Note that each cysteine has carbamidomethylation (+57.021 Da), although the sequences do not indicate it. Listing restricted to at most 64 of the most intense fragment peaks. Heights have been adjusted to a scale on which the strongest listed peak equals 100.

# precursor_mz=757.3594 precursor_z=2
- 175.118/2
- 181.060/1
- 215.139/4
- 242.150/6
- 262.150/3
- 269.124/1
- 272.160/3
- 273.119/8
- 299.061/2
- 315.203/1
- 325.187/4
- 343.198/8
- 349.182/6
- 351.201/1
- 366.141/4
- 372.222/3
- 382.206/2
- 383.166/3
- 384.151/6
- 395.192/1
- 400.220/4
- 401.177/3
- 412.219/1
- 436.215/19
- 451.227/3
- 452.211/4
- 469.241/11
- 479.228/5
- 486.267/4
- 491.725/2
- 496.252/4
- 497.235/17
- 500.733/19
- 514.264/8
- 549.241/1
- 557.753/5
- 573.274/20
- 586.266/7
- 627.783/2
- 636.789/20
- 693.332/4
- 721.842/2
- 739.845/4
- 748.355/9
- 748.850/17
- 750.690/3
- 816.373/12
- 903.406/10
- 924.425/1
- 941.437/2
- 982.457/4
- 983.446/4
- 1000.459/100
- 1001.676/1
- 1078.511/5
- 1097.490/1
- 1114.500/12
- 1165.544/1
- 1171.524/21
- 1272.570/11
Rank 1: AGITGNPSGWHSSSR, almost certain
Molecular formula: C63H96N22O22
Calculated mass: 1512.7070 Da
Precursor error: -1.8 ppm
Cleavages seen: 13 of 14
Protein match: Vasculin-like protein 1 (GPBP1L1, Q9HC44)
Protein's organism: Homo sapiens
Ions assigned:
- 175.118: y1+
- 215.139: int IT
- 242.150: b3+
- 262.150: y2+
- 269.124: int GNP
- 272.160: int GIT
- 273.119: int TGN
- 315.203: a4+
- 325.187: b4-H2O+
- 343.198: b4+
- 349.182: y3+
- 372.222: a5+
- 382.206: b5-H2O+
- 400.220: b5+
- 436.215: y4+
- 452.211: y8++
- 486.267: a6+
- 491.725: y9-H2O++
- 496.252: b6-H2O+
- 497.235: b6-NH3+
- 500.733: y9++
- 514.264: b6+
- 549.241: y10-NH3++
- 557.753: y10++
- 573.274: y5+
- 586.266: y11++
- 627.783: y12-H2O++
- 636.789: y12++
- 693.332: y13++
- 721.842: y14++
- 748.355: prec-H2O++
- 748.850: prec-NH3++
- 816.373: y7+
- 903.406: y8+
- 924.425: b10-NH3+
- 941.437: b10+
- 982.457: y9-H2O+
- 1000.459: y9+
- 1078.511: b11+
- 1114.500: y10+
- 1165.544: b12+
- 1171.524: y11+
- 1272.570: y12+

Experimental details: organism=Homo sapiens. Ion dissociation was performed by HCD.